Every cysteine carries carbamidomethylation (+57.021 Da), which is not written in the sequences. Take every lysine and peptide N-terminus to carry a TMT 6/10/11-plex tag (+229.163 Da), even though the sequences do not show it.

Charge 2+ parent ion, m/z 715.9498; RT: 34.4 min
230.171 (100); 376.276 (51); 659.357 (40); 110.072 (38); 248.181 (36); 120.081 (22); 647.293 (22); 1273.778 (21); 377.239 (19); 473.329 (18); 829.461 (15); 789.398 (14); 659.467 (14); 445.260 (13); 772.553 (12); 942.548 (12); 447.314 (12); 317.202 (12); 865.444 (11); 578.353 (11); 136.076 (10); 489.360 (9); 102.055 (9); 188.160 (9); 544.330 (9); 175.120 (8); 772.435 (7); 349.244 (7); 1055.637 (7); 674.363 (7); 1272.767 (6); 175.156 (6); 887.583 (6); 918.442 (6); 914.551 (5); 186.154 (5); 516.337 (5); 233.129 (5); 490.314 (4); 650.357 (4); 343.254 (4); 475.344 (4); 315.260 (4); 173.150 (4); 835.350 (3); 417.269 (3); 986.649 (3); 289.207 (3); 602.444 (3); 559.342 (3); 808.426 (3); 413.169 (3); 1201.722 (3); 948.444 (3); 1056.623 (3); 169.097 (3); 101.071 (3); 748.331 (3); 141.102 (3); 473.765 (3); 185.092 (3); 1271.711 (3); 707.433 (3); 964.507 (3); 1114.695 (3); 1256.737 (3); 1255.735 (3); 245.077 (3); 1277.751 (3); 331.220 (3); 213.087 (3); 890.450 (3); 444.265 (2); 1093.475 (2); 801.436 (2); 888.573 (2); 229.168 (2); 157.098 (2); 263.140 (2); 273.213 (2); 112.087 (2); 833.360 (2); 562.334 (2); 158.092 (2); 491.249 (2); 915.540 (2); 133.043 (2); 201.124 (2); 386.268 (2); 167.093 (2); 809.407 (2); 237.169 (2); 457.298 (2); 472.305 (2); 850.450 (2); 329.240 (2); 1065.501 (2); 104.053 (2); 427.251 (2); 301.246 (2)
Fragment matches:
Imm-Q: 101.071
intact tag: 230.171
a1: 289.207
b1: 317.202
y1: 376.276
a2: 417.269
b2-18: 427.251
b2: 445.260
y2: 489.360
a3: 516.337
b3: 544.330
y3: 602.444
b4: 659.357
y4: 659.467
precursor-17^2+: 707.433
b5: 772.435
y5: 772.553
b6: 829.461
y6: 887.583
a7: 914.551
b7: 942.548
y7: 986.649
b8: 1055.637
y8: 1114.695
Possible identities:
  SQVDIGLIK (secure)
Molecular formula: C59[13C]8H117N13[15N]2O18 | Matched intensity: 43% | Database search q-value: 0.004 | Protein: Haptoglobin (HP, P00738) | Protein positions: 243-251 | Cleavage: one end was not made by the enzyme | Residues whose order the peaks leave open: none

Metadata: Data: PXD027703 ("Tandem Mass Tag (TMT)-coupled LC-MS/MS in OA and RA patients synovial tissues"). Species: Homo sapiens. The sample: run type: fraction series; material: synovial tissue; mixed groups: rheumatoid arthritis pools and osteoarthritis pools; extract: high pH reversed-phase peptide fraction. Protease for the digest: trypsin. For these measurements the instrument was Q Exactive and fragmentation was done by HCD.